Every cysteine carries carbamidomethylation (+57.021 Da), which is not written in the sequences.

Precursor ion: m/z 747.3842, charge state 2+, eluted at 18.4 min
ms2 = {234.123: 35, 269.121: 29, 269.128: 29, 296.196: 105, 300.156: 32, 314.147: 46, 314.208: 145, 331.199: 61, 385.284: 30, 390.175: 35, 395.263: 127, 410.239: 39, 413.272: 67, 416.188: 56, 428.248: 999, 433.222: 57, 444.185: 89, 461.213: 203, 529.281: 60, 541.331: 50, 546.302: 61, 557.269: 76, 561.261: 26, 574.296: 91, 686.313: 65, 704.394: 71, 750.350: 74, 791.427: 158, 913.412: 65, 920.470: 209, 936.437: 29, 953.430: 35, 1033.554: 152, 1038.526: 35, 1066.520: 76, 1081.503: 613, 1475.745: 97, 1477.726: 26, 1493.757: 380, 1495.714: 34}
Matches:
- AAGNFIESYIPPSK: 0.99
Calculated mass: 1492.7562 Da; Precursor mass error: -1.6 ppm; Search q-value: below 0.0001; Source protein: TPR repeat-containing protein (Amuc_1776, B2UMN8); Taxon: Akkermansia muciniphila; Order not shown by the fragments: A1-N4, P12-K14
Interpreted peaks:
  331.199 y3
  428.248 y4
  541.331 y5
  704.394 y6
  791.427 y7
  920.470 y8
  1033.554 y9
  314.147 b4
  461.213 b5
  574.296 b6
  953.430 b9
  1066.520 b10
  410.239 y4-H2O
  444.185 b5-NH3
  557.269 b6-NH3
  686.313 b7-NH3
  546.302 a6
  1038.526 a10
  1493.757 precursor
  390.175 internal AGNF

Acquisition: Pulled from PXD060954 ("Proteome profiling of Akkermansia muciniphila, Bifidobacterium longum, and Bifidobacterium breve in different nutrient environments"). The sample under study is from Akkermansia muciniphila ATCC BAA-835. Sample conditions: strain: ATCC BAA-835; treatment: monoculture; medium: BHI base medium; material: cell pellet; time: 24 h. Protein cleavage by trypsin. Analysis was carried out on timsTOF Pro.